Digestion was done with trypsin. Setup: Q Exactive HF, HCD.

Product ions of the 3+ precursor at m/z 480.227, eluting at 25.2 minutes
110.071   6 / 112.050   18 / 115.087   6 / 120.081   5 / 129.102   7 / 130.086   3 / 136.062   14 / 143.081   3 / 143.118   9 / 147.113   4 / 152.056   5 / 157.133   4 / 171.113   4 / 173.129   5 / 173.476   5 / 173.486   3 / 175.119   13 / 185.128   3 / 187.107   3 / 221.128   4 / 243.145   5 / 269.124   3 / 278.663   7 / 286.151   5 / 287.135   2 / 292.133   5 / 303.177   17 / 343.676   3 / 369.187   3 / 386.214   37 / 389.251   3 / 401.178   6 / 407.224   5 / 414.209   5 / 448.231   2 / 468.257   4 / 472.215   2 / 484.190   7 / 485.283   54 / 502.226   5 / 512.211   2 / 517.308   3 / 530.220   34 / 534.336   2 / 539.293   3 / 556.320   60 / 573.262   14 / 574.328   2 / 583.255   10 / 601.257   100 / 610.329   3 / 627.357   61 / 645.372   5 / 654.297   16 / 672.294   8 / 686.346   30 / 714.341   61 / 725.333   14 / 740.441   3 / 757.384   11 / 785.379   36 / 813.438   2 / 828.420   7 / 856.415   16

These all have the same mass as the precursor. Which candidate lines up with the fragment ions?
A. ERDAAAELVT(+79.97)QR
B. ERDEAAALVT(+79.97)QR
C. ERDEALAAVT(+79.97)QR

Candidate C. A count of matched b and y ions gives 9 for A, 11 for B and 14 for C.

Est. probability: 0.98
What each peak is:
175.119: y1
303.177: y2
484.190: y3
583.255: y4
292.133: y4 2+
654.297: y5
725.333: y6
286.151: b2
401.178: b3
530.220: b4
601.257: b5
714.341: b6
785.379: b7
856.415: b8
386.214: y3-H3PO4
485.283: y4-H3PO4
243.145: y4-H3PO4 2+
556.320: y5-H3PO4
278.663: y5-H3PO4 2+
627.357: y6-H3PO4
740.441: y7-H3PO4
269.124: b2-NH3
512.211: b4-H2O
502.226: a4
573.262: a5
686.346: a6
757.384: a7
828.420: a8
115.087: internal AA-CO
143.081: internal AA
143.118: internal AV-CO
157.133: internal AL-CO
171.113: internal AV
185.128: internal AL
472.215: internal RDEA